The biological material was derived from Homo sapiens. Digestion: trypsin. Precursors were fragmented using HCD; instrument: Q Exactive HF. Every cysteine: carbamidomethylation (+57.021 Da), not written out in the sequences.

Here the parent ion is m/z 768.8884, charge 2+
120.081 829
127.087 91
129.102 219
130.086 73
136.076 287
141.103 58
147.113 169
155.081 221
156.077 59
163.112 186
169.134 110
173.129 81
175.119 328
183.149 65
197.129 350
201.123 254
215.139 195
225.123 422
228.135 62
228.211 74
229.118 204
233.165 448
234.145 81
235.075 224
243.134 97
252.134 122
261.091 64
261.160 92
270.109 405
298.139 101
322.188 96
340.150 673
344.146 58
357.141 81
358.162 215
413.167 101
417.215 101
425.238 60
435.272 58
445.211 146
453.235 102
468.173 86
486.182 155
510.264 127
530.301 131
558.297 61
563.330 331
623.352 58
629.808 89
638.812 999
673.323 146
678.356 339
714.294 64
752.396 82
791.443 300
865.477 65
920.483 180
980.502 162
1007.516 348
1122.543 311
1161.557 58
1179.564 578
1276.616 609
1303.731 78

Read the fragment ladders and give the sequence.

Converting the precursor at m/z 768.8884 (2+) to neutral mass gives 1535.762 Da.

y series, read from the C-terminus, beginning at water plus a proton (19.018):
y1 175.119: +156.101 = R
y2 322.188: +147.069 = F
y3 435.272: +113.084 = L/I
y4 563.330: +128.058 = Q
y5 678.356: +115.026 = D
y6 791.443: +113.087 = L/I
y7 920.483: +129.040 = E
y8 1007.516: +87.033 = S
y9 1122.543: +115.027 = D
y10 1179.564: +57.021 = G
y11 1276.616: +97.052 = P
Going from the last y ion to the whole peptide (MH+): 260.15 = a gap, perhaps F + L/I

That gives {260.15}PGDSELDQLFR; these steps do not settle the rest. Any L could be I.

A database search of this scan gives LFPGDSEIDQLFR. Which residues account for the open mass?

- LF: calculated 260.152, observed 260.15
Total: 1535.762 Da calculated, 1535.762 Da from the precursor.

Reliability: 0.99
Fragment matches: imm(F) at 120.081 | internal PG-CO at 127.087 | internal PG at 155.081 | y1 at 175.119 | internal ID-CO at 201.123 | internal EI-CO at 215.139 | internal EI-H2O at 225.123 | internal ID at 229.118 | a2 at 233.165 | internal EI at 243.134 | b2 at 261.160 | internal PGD at 270.109 | y2 at 322.188 | internal EID-H2O at 340.150 | internal PGDS at 357.141 | internal EID at 358.162 | y3 at 435.272 | internal PGDSE at 486.182 | y4 at 563.330 | y11-H2O^2 at 629.808 | y11^2 at 638.812 | y5 at 678.356 | y6 at 791.443 | y7 at 920.483 | y8 at 1007.516 | y9 at 1122.543 | y10-H2O at 1161.557 | y10 at 1179.564 | y11 at 1276.616